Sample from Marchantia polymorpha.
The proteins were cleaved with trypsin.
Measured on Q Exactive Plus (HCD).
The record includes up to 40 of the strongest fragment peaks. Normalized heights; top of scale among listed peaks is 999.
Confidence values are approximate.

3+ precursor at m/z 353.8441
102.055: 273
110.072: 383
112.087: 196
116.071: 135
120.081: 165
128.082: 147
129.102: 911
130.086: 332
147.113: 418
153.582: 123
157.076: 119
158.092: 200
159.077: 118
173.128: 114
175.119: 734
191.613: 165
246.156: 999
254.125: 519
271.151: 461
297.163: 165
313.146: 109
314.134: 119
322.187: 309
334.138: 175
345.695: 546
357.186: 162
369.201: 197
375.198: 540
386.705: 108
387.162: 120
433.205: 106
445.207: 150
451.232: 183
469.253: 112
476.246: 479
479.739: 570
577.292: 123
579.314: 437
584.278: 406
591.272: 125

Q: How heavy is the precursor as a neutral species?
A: The expression (m/z − 1.00728) × 3 evaluates to 1058.510 Da.

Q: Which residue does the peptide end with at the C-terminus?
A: Arginine, written R.

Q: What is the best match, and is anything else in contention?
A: {"NRPTDTEAR": "confident, 99%"}

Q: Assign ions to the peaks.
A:
| m/z | ion |
|---|---|
| 102.055 | imm. E |
| 112.087 | imm. R-NH3 |
| 158.092 | y1-NH3 |
| 175.119 | y1 |
| 246.156 | y2 |
| 254.125 | b2-NH3 |
| 271.151 | b2 |
| 314.134 | int(PTD) |
| 357.186 | y3-H2O |
| 375.198 | y3 |
| 469.253 | b4 |
| 476.246 | y4 |
| 584.278 | b5 |
| 591.272 | y5 |

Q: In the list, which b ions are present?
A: b2, b4 and b5.

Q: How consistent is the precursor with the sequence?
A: Theoretical m/z 353.8441; mass error 0.0 ppm.

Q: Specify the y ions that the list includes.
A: y1, y2, y3, y4 and y5.